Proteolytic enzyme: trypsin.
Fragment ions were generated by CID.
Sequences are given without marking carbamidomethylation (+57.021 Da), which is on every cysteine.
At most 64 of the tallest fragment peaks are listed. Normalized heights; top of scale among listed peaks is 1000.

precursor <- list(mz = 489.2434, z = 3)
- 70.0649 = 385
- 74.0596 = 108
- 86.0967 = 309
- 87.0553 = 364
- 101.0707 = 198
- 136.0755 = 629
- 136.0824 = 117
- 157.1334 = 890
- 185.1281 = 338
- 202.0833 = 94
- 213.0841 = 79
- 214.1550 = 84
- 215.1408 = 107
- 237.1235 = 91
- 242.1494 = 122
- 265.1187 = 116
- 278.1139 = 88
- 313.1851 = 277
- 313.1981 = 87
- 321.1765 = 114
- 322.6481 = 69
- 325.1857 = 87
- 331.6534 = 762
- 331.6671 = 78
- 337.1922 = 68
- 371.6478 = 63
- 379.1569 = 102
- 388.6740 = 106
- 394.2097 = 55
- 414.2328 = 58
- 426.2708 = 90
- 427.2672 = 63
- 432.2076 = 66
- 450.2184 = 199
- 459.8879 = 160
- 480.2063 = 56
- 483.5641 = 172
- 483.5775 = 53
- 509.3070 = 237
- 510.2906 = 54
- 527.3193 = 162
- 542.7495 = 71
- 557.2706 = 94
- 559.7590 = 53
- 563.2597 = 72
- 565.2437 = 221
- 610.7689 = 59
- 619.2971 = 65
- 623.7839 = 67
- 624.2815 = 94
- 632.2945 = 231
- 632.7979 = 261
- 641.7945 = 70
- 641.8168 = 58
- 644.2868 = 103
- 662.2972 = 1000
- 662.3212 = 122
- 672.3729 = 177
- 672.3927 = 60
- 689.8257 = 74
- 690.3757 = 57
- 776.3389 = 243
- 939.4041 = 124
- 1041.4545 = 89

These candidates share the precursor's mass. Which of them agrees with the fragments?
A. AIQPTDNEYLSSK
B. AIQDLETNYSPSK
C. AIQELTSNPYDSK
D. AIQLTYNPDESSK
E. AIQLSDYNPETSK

D

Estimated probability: 99%
Marked peaks: 662.2972 [y6], 157.1334 [a2], 331.6534 [y6++], 136.0755 [imm Y], 70.0649 [imm P], 87.0553 [imm N], 185.1281 [b2], 86.0967 [imm L/I], 313.1851 [b3], 632.7979 [y11-H2O++ isotope], 776.3389 [y7], 509.3070 [b5-H2O], 632.2945 [y11-H2O++], 565.2437 [y5], 450.2184 [y4], 101.0707 [imm Q], 672.3729 [b6-H2O], 483.5641 [precursor-NH3+++], 527.3193 [b5], 939.4041 [y8], 242.1494 [int(IQ)], 265.1187 [int(TY)], 321.1765 [y3], 74.0596 [y1++], 215.1408 [int(LT)], 388.6740 [y7++], 644.2868 [y6-H2O], 237.1235 [int(TY-CO)], 426.2708 [b4], 278.1139 [int(YN)], 214.1550 [int(IQ-CO)], 322.6481 [y6-H2O++], 432.2076 [y4-H2O], 690.3757 [b6], 510.2906 [b5-NH3]